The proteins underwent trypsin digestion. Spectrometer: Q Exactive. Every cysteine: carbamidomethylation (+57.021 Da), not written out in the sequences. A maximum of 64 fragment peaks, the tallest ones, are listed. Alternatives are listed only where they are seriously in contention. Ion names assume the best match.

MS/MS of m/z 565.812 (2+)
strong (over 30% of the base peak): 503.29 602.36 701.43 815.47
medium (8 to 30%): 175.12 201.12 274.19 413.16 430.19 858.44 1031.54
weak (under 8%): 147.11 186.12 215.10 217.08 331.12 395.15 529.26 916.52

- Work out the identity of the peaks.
  175.12 is y_1, 274.19 is y_2, 503.29 is y_4, 602.36 is y_5, 701.43 is y_6, 815.47 is y_7, 916.52 is y_8, 1031.54 is y_9, 215.10 is b_2, 430.19 is b_4, 529.26 is b_5, 413.16 is b_4-NH3, 201.12 is int(VT), 217.08 is int(DT), 331.12 is int(DTN)

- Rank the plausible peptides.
  VDTNVVTQVR
Estimated confidence: very strong